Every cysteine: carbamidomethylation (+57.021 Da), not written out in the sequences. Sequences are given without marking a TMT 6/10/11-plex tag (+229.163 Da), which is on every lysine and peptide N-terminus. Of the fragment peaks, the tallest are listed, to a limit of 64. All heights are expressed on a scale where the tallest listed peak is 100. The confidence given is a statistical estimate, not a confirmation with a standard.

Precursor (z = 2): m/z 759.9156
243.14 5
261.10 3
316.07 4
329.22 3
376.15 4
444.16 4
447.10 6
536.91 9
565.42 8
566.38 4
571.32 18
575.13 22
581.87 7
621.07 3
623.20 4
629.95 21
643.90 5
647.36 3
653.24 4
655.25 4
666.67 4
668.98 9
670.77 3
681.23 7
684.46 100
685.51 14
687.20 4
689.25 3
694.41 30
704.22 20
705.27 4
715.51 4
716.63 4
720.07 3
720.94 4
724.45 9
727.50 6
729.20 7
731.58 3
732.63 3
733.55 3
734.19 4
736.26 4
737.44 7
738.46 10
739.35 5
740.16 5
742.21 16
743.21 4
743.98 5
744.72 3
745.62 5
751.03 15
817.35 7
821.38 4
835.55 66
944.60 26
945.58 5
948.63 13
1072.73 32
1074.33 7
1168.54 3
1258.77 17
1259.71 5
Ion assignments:
* 261.10 = y2 +EL
* 447.10 = y4 +GE
* 575.13 = y5 +Q
* 738.46 = y6 +Y
* 835.55 = y7 +P
* 948.63 = y8 +L
* 329.22 = b1 +V
* 571.32 = b3 +LE
* 684.46 = b4 +L
* 944.60 = b6 +PY
* 1072.73 = b7 +Q
* 1258.77 = b9 +GE
* 243.14 = y2-18
* 817.35 = y7-18
* 751.03 = p-18^2
* 685.51 = b4 isotope
* 739.35 = y6 isotope
* 945.58 = b6 isotope
* 1259.71 = b9 isotope
Interpretation: VLELPYQGEEL, probability 0.99
Chemical formula: C67[13C]4H112N13[15N]O22
Monoisotopic mass: 1517.8180 Da
Precursor error: -0.9 ppm
Explained intensity: 57%
Protein match: Leukocyte elastase inhibitor (SERPINB1, P30740)
Species: Homo sapiens
Precursor neutral mass: 1517.817 Da

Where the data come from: The analysed material came from Homo sapiens. Conditions of this sample: material: bronchoalveolar lavage fluid supernatant; mixed groups: active TB pretreatment and end of treatment in one TMT set; extract: albumin and IgG depleted, C18 StageTip fractionated peptides; fraction: fraction 3. Digestion of the proteins employed trypsin. Spectra from Orbitrap Fusion Lumos, fragmentation method CID. Fragment m/z values are accurate only to about 0.5.